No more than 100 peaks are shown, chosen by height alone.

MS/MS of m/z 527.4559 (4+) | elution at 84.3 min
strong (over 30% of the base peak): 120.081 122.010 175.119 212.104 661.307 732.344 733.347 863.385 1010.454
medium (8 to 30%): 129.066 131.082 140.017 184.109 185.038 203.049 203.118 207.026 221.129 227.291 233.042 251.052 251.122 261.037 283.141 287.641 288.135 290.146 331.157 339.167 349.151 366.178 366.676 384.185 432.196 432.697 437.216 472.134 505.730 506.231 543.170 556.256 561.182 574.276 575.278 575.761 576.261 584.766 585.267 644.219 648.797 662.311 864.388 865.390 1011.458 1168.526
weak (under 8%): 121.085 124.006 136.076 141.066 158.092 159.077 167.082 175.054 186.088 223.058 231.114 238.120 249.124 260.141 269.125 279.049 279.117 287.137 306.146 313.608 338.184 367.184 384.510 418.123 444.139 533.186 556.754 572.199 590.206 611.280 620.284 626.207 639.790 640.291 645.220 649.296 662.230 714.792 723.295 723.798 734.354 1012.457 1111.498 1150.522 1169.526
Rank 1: EC(mmts)PNATC(mmts)GAGTFMASHFDR
Probability correct: 99%
Alternative assignments: n/a
Mods: methylthio (MMTS) blocking on C2 and methylthio (MMTS) blocking on C7
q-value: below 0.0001
Observed mass: 2105.794 Da
Assigned peaks: imm(F) 120.081, imm(F)+i 121.085, internal GA 129.066, internal GT-28 131.082, internal GT-18 141.066, y1-17 158.092, internal GT 159.077, y1 175.119, internal PN-28 184.109, internal NA 186.088, internal C(mmts)G 207.026, internal PN 212.104, internal TF-28 221.129, internal TF-18 231.114, internal TF 249.124, a2 251.052, internal FM-28 251.122, b2-18 261.037, internal NAT-18 269.125, b2 279.049, internal FM 279.117, internal PNA 283.141, internal NAT 287.137, y4(2+) 287.641, internal GTF-18 288.135, y2 290.146, internal GTF 306.146, y5(2+) 331.157, y7(2+) 432.196, y7(2+)+i 432.697, y3 437.216, b4-18 472.134, y8(2+) 505.730, y8(2+)+i 506.231, a5 533.186, b5-18 543.170, y9(2+) 556.256, y9(2+)+i 556.754, b5 561.182, y4 574.276, y4+i 575.278, y10-18(2+) 575.761, y10-18(2+)+i 576.261, y10(2+) 584.766, y10(2+)+i 585.267, internal PNATC(mmts)G 590.206, y11-18(2+) 611.280, y11(2+) 620.284, y12-18(2+) 639.790, y12-18(2+)+i 640.291, b6-18 644.219, b6-18+i 645.220, y12(2+) 648.797, y12(2+)+i 649.296, y5 661.307, b6 662.230, y5+i 662.311, y13(2+) 723.295, y13(2+)+i 723.798, y6 732.344, y6+i 733.347, y6+2i 734.354, y7 863.385, y7+i 864.388, y7+2i 865.390, y8 1010.454, y8+i 1011.458, y8+2i 1012.457, y9 1111.498, y10-18 1150.522, y10 1168.526, y10+i 1169.526

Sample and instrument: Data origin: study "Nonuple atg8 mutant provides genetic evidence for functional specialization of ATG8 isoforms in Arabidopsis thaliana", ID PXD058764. The biological source of the sample is Arabidopsis thaliana. The peptides result from digestion with trypsin. Data were collected with HCD fragmentation on Orbitrap Exploris 480.